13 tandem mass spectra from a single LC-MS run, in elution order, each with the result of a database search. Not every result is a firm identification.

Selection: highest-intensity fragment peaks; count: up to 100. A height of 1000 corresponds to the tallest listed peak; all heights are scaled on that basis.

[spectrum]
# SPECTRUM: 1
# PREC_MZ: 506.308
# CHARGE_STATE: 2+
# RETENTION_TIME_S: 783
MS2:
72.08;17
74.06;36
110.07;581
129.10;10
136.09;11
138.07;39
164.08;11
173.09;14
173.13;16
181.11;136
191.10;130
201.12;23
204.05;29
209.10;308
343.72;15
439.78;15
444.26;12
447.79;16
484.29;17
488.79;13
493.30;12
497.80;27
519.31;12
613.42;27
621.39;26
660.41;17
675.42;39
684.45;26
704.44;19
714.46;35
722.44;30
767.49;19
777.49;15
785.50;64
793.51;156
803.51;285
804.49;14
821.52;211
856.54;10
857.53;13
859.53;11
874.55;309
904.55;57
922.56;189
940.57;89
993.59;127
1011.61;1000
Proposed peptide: HAKRKTVTA
Confidence: very strong
Modifications: none; Elemental formula: C43H78N16O12; Matched intensity: 83%; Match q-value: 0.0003; Measured neutral mass: 1010.601 Da
Explained peaks: imm(V) = 72.08, imm(T) = 74.06, imm(H) = 110.07, y2-H2O = 173.09, int(TV-CO) = 173.13, a2 = 181.11, y2 = 191.10, int(TV) = 201.12, b2 = 209.10, b4 = 493.30, parent-NH3²⁺ = 497.80, y5 = 519.31, b5 = 621.39, y6 = 675.42, b6-H2O = 704.44, b6 = 722.44, y7-H2O = 785.50, y7 = 803.51, b7-NH3 = 804.49, b7 = 821.52, y8-H2O = 856.54, y8-NH3 = 857.53, y8 = 874.55, b8-H2O = 904.55, b8 = 922.56, parent = 1011.61

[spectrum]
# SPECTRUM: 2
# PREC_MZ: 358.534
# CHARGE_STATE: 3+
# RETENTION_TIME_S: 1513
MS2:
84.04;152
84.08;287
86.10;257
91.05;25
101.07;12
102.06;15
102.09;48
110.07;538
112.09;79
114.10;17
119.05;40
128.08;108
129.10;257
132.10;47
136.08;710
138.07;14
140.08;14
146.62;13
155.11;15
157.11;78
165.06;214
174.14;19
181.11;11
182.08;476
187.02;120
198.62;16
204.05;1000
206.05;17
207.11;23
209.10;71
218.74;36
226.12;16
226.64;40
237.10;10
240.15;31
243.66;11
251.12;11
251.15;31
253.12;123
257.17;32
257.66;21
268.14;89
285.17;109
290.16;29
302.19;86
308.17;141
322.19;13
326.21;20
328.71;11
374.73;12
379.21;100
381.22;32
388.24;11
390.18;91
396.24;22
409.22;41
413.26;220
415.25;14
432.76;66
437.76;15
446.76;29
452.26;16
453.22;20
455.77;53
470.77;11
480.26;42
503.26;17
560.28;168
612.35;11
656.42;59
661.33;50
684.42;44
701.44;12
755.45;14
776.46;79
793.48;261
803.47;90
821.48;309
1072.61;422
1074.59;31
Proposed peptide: RQKTGLHAY
Confidence: very strong
Modifications: none; Elemental formula: C47H76N16O13; Matched intensity: 59%; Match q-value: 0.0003; Measured neutral mass: 1072.580 Da
Explained peaks: imm(Q-NH3) = 84.04, imm(K-NH3) = 84.08, imm(L/I) = 86.10, imm(Q) = 101.07, imm(H) = 110.07, imm(R-NH3) = 112.09, imm(Y) = 136.08, y1 = 182.08, b3-NH3²⁺ = 198.62, int(HA) = 209.10, int(LH) = 251.15, y2 = 253.12, a2 = 257.17, b4²⁺ = 257.66, b2-NH3 = 268.14, b2 = 285.17, int(GLH) = 308.17, int(GLHA) = 379.21, y3 = 390.18, b3-NH3 = 396.24, int(TGLH) = 409.22, b3 = 413.26, b8-H2O²⁺ = 437.76, b8²⁺ = 446.76, y4 = 503.26, y5 = 560.28, a6 = 656.42, y6 = 661.33, b6 = 684.42, a7 = 793.48, b7-H2O = 803.47, b7 = 821.48

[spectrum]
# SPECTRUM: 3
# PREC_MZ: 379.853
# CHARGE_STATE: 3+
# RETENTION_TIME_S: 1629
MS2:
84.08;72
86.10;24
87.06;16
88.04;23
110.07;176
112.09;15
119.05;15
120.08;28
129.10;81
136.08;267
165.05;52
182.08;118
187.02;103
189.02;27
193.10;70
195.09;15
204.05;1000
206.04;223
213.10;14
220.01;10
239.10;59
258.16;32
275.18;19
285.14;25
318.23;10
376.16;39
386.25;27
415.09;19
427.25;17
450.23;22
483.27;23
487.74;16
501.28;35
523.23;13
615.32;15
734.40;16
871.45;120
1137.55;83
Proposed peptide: RTKDNFHGY
Confidence: very strong
Modifications: none; Elemental formula: C50H72N16O15; Matched intensity: 36%; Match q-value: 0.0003; Measured neutral mass: 1136.537 Da
Explained peaks: imm(K-NH3) = 84.08, imm(N) = 87.06, imm(D) = 88.04, imm(H) = 110.07, imm(R-NH3) = 112.09, imm(F) = 120.08, imm(Y) = 136.08, y1 = 182.08, y2 = 239.10, b2 = 258.16, y3 = 376.16, b3 = 386.25, b7²⁺ = 450.23, b4-H2O = 483.27, b4 = 501.28, y4 = 523.23, b5 = 615.32, parent = 1137.55

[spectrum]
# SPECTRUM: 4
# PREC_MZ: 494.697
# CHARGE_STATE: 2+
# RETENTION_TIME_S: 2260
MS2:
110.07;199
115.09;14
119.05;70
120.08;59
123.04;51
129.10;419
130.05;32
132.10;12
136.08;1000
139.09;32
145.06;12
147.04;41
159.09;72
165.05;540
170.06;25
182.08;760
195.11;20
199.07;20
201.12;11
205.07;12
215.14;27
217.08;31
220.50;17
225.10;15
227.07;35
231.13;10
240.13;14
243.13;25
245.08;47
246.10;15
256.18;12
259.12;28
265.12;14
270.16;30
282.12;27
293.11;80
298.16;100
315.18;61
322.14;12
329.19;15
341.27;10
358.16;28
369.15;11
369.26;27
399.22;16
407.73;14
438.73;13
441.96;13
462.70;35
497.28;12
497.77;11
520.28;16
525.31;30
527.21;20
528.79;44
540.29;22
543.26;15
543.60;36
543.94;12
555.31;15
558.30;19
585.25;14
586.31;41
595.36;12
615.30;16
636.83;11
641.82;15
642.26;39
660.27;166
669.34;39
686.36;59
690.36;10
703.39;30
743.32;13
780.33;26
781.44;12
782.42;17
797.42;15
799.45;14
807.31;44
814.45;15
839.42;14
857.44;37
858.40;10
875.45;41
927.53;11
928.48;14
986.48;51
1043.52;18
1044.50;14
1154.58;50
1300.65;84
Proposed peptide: SGHSSFGM(+15.99)Y
Confidence: very strong
Modifications: oxidation on M8; Elemental formula: C42H57N11O15S; Matched intensity: 45%; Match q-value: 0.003; Measured neutral mass: 987.379 Da
Explained peaks: imm(H) = 110.07, imm(F) = 120.08, imm(Y) = 136.08, b2 = 145.06, y1 = 182.08, int(GM(+15.99)) = 205.07, int(HS) = 225.10, y2-CH4SO = 265.12, b3 = 282.12, y3-CH4SO = 322.14, b4 = 369.15, parent-CH4SO²⁺ = 462.70, b6-H2O = 585.25, b7-H2O = 642.26, b7 = 660.27, y7-CH4SO = 780.33, b8 = 807.31

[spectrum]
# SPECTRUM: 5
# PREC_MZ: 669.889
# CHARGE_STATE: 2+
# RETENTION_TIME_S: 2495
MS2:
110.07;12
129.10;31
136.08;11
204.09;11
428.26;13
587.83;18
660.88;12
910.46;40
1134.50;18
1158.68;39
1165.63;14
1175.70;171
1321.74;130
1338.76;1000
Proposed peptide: RIKQFLQSRY
Confidence: weak
Measured neutral mass: 1337.763 Da
Explained peaks: imm(Y) = 136.08, parent-H2O²⁺ = 660.88, y9-NH3 = 1165.63, parent = 1338.76

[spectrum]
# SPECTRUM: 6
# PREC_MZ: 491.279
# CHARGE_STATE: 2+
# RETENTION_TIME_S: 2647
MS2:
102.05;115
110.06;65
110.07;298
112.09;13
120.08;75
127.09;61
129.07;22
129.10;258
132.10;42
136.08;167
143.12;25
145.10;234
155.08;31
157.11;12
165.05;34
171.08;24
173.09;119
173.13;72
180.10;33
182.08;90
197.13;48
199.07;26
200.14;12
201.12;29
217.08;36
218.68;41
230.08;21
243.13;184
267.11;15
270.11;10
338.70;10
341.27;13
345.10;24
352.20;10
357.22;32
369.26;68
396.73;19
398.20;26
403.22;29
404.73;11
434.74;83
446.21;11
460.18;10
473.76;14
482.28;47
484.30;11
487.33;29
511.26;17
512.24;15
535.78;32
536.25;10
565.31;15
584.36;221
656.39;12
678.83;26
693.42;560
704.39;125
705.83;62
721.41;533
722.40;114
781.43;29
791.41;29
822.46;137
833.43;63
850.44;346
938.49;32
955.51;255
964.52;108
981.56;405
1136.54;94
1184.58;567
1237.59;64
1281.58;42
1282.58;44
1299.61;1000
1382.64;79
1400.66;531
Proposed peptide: SLRLNHEL
Confidence: very strong
Modifications: none; Elemental formula: C42H72N14O13; Matched intensity: 35%; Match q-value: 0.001; Measured neutral mass: 980.543 Da
Explained peaks: imm(E) = 102.05, imm(H) = 110.07, imm(R-NH3) = 112.09, y1 = 132.10, a2 = 173.13, b2 = 201.12, y2-H2O = 243.13, b6-H2O²⁺ = 352.20, b3 = 357.22, y3 = 398.20, parent-H2O²⁺ = 482.28, y4 = 512.24, b5 = 584.36, a6 = 693.42, b6-NH3 = 704.39, b6 = 721.41, y6 = 781.43, a7 = 822.46, b7-NH3 = 833.43, b7 = 850.44

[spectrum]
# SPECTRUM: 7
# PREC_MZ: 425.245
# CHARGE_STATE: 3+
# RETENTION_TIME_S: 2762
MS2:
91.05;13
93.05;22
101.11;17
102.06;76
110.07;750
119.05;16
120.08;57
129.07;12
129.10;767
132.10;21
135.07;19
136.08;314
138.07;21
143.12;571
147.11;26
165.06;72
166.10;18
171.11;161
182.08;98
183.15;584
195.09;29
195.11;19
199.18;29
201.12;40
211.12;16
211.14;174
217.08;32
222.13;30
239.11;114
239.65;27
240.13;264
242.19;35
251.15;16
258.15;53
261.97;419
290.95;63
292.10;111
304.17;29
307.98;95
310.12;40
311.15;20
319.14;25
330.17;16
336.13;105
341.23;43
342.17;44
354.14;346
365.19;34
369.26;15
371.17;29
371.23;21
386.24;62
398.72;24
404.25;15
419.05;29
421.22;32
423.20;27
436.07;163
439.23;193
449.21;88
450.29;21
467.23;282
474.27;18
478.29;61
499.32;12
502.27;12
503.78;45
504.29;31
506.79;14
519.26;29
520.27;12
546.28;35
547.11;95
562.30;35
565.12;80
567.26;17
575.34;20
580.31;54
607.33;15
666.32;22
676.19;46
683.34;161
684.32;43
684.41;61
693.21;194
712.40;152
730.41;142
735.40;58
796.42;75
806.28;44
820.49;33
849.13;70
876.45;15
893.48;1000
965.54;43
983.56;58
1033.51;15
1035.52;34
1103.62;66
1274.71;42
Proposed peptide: AVPLPLHRAHY
Confidence: very strong
Modifications: none; Elemental formula: C60H92N18O13; Matched intensity: 37%; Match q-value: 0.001; Measured neutral mass: 1272.713 Da
Explained peaks: imm(H) = 110.07, imm(Y) = 136.08, a2 = 143.12, b2 = 171.11, y1 = 182.08, y2 = 319.14, y5²⁺ = 342.17, y6²⁺ = 398.72, b9²⁺ = 478.29, int(HRAH) = 502.27, y8²⁺ = 503.78, y4 = 546.28, int(PLHRA) = 575.34, y5 = 683.34, int(PLHRAH) = 712.40, y6 = 796.42, y7-NH3 = 876.45, y7 = 893.48, y9 = 1103.62

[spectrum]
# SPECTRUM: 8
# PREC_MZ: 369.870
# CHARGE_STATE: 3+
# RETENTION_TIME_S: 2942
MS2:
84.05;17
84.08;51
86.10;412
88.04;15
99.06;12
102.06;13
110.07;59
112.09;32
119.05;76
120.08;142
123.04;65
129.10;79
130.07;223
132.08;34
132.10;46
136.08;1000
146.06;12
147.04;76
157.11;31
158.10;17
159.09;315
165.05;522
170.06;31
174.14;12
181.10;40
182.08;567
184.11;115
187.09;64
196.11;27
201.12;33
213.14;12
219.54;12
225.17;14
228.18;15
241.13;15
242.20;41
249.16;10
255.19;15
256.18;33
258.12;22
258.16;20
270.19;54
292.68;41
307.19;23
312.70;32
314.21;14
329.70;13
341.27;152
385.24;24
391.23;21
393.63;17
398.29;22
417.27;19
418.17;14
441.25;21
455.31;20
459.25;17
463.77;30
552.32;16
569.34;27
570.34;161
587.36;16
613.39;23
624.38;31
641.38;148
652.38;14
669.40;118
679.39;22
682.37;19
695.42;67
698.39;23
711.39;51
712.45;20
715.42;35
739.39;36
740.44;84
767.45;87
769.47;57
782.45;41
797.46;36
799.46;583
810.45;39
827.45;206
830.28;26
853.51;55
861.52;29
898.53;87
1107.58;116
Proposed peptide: RLKGDAWVY
Confidence: very strong
Modifications: none; Elemental formula: C52H78N14O13; Matched intensity: 52%; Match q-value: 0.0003; Measured neutral mass: 1106.588 Da
Explained peaks: imm(K-NH3) = 84.08, imm(L/I) = 86.10, imm(D) = 88.04, imm(R-NH3) = 112.09, imm(Y) = 136.08, imm(W) = 159.09, y1 = 182.08, a2 = 242.20, int(AW) = 258.12, b2 = 270.19, b3 = 398.29, b4 = 455.31, b8²⁺ = 463.77, b5-H2O = 552.32, b5 = 570.34, b6 = 641.38, a7 = 799.46, b7 = 827.45

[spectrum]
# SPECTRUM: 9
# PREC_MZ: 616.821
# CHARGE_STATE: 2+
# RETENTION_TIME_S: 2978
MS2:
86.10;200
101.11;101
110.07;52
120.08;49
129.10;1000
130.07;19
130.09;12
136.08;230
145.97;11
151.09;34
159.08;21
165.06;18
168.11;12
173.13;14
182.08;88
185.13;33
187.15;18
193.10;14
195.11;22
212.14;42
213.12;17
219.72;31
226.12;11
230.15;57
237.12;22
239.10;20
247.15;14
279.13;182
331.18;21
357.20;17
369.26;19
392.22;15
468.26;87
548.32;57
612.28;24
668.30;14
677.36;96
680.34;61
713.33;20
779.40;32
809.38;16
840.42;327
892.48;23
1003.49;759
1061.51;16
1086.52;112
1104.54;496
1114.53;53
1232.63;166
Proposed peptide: KTYYERLPY
Confidence: very strong
Modifications: none; Elemental formula: C59H85N13O16; Matched intensity: 62%; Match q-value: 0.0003; Measured neutral mass: 1231.627 Da
Explained peaks: imm(L/I) = 86.10, a1 = 101.11, imm(Y) = 136.08, y1 = 182.08, b2-H2O = 212.14, b2-NH3 = 213.12, b2 = 230.15, y2 = 279.13, y3 = 392.22, y4 = 548.32, int(YYER) = 612.28, b5-NH3 = 668.30, y5 = 677.36, y6 = 840.42, y7 = 1003.49, y8-H2O = 1086.52, y8 = 1104.54, parent = 1232.63

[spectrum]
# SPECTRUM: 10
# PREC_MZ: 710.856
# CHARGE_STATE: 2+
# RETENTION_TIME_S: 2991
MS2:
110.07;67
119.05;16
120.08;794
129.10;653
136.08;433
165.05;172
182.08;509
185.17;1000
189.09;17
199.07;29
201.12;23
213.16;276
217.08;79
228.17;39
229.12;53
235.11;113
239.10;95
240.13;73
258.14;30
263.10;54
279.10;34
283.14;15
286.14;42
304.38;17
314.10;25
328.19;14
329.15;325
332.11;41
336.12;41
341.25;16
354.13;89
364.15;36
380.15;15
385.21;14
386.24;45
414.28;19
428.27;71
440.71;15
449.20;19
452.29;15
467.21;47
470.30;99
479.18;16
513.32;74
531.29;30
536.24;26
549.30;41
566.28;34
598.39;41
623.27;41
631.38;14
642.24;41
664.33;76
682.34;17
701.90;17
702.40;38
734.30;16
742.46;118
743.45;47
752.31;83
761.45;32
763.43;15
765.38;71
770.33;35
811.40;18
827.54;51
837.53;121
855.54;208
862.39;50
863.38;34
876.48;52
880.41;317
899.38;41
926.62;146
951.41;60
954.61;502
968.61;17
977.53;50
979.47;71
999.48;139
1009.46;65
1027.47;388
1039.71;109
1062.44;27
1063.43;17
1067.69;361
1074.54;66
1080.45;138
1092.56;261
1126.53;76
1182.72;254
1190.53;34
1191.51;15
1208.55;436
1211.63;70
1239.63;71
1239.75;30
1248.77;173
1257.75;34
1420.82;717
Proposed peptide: LVKEKYDTDFY
Confidence: very strong
Modifications: none; Elemental formula: C67H97N13O21; Matched intensity: 48%; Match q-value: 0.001; Measured neutral mass: 1419.697 Da
Explained peaks: imm(F) = 120.08, imm(Y) = 136.08, y1 = 182.08, a2 = 185.17, int(DT-CO) = 189.09, int(DT-H2O) = 199.07, b2 = 213.16, int(DT) = 217.08, int(VK) = 228.17, int(DF-CO) = 235.11, int(KE-H2O) = 240.13, int(KE) = 258.14, int(DF) = 263.10, int(YD) = 279.10, int(DTD-H2O) = 314.10, y2 = 329.15, int(DTD) = 332.11, b3 = 341.25, int(TDF) = 364.15, int(YDT) = 380.15, int(KEK) = 386.24, b4-H2O = 452.29, b4 = 470.30, int(DTDF) = 479.18, int(KEKY) = 549.30, b5 = 598.39, y5-H2O = 642.24, b6-H2O = 743.45, b6 = 761.45, b7 = 876.48, y7 = 951.41, b8 = 977.53, y8-H2O = 1062.44, y8-NH3 = 1063.43, b9-H2O = 1074.54, y8 = 1080.45, b9 = 1092.56, y9-H2O = 1190.53, y9-NH3 = 1191.51, y9 = 1208.55, a10 = 1211.63, b10 = 1239.63
Probable second peptide in the scan: KLRDTKIVIDGY, 2+, precursor 710.91. Ions: y2 = 239.10, y3 = 354.13, y4 = 467.21, b4 = 513.32, y5 = 566.28, b6 = 742.46, b7 = 855.54, b8 = 954.61, b9 = 1067.69, b10 = 1182.72, b11 = 1239.75

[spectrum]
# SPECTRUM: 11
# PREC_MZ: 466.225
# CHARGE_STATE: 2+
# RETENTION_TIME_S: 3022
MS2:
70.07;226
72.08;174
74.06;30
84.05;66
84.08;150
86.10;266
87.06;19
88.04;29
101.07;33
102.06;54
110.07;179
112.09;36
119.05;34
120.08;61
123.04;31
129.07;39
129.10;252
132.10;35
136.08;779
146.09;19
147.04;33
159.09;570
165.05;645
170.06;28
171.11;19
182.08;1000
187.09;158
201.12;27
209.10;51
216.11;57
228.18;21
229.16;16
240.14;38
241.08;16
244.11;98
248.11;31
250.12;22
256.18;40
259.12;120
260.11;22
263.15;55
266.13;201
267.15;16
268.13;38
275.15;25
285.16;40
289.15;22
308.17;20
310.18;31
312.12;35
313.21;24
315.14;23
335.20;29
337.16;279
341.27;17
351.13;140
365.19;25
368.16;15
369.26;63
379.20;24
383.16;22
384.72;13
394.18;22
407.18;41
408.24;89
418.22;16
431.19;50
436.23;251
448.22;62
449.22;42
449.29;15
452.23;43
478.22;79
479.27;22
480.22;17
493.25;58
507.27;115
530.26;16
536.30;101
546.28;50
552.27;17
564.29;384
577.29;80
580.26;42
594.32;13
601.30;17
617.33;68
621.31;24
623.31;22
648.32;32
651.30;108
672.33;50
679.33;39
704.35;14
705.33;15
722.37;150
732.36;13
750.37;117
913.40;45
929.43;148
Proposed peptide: AGHAVAGWY
Confidence: very strong
Modifications: none; Elemental formula: C44H58N12O11; Matched intensity: 52%; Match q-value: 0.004; Measured neutral mass: 930.435 Da
Explained peaks: imm(V) = 72.08, a2 = 101.07, imm(H) = 110.07, b2 = 129.07, imm(Y) = 136.08, imm(W) = 159.09, int(AV) = 171.11, y1 = 182.08, int(HA) = 209.10, int(GW-CO) = 216.11, int(GW) = 244.11, b3-H2O = 248.11, b3 = 266.13, int(HAV) = 308.17, int(AGW) = 315.14, b4 = 337.16, int(GHAV) = 365.19, y2 = 368.16, b5-H2O = 418.22, b5 = 436.23, a6 = 479.27, b6 = 507.27, a7 = 536.30, b7-H2O = 546.28, b7 = 564.29, a8 = 722.37, b8-H2O = 732.36, b8 = 750.37

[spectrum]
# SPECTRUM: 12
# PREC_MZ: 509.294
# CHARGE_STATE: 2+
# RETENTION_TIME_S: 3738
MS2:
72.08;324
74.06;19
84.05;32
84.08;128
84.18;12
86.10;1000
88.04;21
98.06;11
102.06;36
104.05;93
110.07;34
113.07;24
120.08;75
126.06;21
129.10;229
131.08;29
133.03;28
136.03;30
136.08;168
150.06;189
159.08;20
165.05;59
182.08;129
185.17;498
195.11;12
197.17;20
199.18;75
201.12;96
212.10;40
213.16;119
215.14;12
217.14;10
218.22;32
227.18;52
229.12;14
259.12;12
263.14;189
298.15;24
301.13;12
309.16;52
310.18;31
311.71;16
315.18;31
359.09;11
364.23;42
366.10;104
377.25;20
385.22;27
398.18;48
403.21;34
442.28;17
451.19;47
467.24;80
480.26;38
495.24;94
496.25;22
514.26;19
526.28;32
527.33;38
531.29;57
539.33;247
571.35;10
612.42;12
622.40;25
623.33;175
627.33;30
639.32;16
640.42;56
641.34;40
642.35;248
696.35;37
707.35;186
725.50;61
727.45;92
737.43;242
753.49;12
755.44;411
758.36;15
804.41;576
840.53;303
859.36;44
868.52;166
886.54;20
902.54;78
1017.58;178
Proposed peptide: DLREKLLM
Confidence: very strong
Modifications: none; Elemental formula: C44H80N12O13S; Matched intensity: 45%; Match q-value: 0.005; Measured neutral mass: 1016.573 Da
Explained peaks: imm(E-H2O) = 84.05, imm(K-NH3) = 84.08, imm(L/I) = 86.10, a1 = 88.04, imm(E) = 102.06, imm(M) = 104.05, y1 = 150.06, a2 = 201.12, b2 = 229.12, y2 = 263.14, b3 = 385.22, b4 = 514.26, int(LREK) = 527.33, b5 = 642.35, a6 = 727.45, b6-H2O = 737.43, b6 = 755.44, a7 = 840.53, b7 = 868.52, y7 = 902.54, parent = 1017.58

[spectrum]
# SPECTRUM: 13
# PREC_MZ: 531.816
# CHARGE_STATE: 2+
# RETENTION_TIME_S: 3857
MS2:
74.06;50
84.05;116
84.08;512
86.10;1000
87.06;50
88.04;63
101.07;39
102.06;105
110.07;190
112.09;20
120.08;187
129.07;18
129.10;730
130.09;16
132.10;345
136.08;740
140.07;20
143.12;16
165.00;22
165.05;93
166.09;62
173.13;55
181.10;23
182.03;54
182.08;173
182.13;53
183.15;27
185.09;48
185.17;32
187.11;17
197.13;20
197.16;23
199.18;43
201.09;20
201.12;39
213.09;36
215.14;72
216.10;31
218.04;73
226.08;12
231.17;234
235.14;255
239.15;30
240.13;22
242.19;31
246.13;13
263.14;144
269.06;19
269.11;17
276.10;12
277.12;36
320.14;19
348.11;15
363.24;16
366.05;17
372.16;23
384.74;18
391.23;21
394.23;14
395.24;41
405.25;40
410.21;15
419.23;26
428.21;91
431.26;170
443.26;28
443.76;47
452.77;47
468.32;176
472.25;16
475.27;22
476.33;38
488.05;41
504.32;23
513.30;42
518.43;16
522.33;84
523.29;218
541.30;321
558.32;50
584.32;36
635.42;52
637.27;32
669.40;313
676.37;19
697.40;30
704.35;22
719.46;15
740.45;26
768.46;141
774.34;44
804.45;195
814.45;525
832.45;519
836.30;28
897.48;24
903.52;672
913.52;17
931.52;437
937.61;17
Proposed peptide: (-17.03)-QTSKLKYVL
Confidence: very strong
Modifications: cyclisation to pyroglutamate on the N-terminus; Elemental formula: C50H83N11O14; Matched intensity: 58%; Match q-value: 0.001; Measured neutral mass: 1061.617 Da
Explained peaks: imm(T) = 74.06, a1 = 84.05, imm(K-NH3) = 84.08, imm(L/I) = 86.10, imm(Q) = 101.07, y1 = 132.10, imm(Y) = 136.08, a2 = 185.09, b2 = 213.09, y2 = 231.17, int(YV-CO) = 235.14, int(KL) = 242.19, int(YV) = 263.14, int(KYV) = 391.23, y3 = 394.23, int(LKY) = 405.25, b4-H2O = 410.21, b4 = 428.21, y4-H2O = 504.32, a5 = 513.30, y4 = 522.33, b5-H2O = 523.29, b5 = 541.30, y5 = 635.42, b6 = 669.40, b7-H2O = 814.45, b7 = 832.45, b8-H2O = 913.52, b8 = 931.52

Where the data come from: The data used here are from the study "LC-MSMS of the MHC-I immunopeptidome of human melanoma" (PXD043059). The sample was taken from Homo sapiens. The study maps the MHC class I immunopeptidome of human melanoma to identify tumor antigens for immunotherapy. HLA class I-bound peptides were immunopurified and sequenced by LC-MS/MS, and the peptides were identified against sample-specific databases built from RNA-sequencing. The deposited runs come from several melanoma samples (cell lines or tumor tissues), each injected once or twice, with no treatment groups. The spectra come from peptides that were not subjected to protease digestion. Instrument | orbitrap.